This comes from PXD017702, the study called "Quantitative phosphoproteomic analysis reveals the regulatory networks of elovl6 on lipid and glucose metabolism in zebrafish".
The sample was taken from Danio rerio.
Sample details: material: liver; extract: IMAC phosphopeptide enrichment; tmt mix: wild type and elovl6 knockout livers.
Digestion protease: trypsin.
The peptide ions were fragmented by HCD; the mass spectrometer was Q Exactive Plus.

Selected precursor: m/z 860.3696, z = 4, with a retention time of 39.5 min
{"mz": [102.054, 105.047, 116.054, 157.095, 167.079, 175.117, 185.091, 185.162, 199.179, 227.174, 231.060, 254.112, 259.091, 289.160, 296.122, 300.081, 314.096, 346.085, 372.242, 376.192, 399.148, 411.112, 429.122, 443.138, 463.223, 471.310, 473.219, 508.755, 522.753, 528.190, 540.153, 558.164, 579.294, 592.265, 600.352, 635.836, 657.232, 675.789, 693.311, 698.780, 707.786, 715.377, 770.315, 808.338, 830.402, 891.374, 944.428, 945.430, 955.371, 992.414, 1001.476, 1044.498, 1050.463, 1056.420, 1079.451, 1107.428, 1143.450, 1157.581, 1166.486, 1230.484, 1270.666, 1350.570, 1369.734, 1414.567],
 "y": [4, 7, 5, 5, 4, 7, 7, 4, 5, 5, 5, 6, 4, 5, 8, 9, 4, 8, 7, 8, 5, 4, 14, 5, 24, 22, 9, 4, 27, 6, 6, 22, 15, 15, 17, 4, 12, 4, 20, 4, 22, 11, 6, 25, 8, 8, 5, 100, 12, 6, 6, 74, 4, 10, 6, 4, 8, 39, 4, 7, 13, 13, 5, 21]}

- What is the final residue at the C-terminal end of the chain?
  Arginine, written R.

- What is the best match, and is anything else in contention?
  (+229.16)-AAVEDDDVLLVDS(+79.97)DEEPSSSTM(+15.99)DTESSNR 98%

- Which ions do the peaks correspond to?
  102.05 (Imm-E); 157.10 (int(PS-CO)); 167.08 (int(PS-H2O)); 175.12 (y1); 185.09 (int(PS)); 199.18 (int(LL-CO)); 227.17 (int(LL)); 231.06 (int(DD)); 259.09 (int(EE)); 289.16 (y2); 346.09 (int(DDD)); 372.24 (b2); 376.19 (y3); 463.22 (y4); 471.31 (b3); 592.27 (y5); 600.35 (b4); 675.79 (y13-CH4SO 2+); 693.31 (y6); 698.78 (y13-H2O 2+); 707.79 (y13 2+); 715.38 (b5); 808.34 (y7); 830.40 (b6); 891.37 (y8-CH4SO); 945.43 (b7); 955.37 (y8); 1044.50 (b8); 1056.42 (y9); 1079.45 (y10-CH4SO); 1143.45 (y10); 1157.58 (b9); 1166.49 (y11-CH4SO); 1230.48 (y11); 1270.67 (b10); 1350.57 (y13-CH4SO); 1369.73 (b11); 1414.57 (y13)

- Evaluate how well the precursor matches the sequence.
  +2.9 ppm, based on a calculated m/z of 860.3671.

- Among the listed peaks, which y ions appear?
  y1, y2, y3, y4, y5, y6, y7, y8, y9, y10, y11 and y13.

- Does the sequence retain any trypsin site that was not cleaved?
  Count: 0.

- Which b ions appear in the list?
  b2, b3, b4, b5, b6, b7, b8, b9, b10 and b11.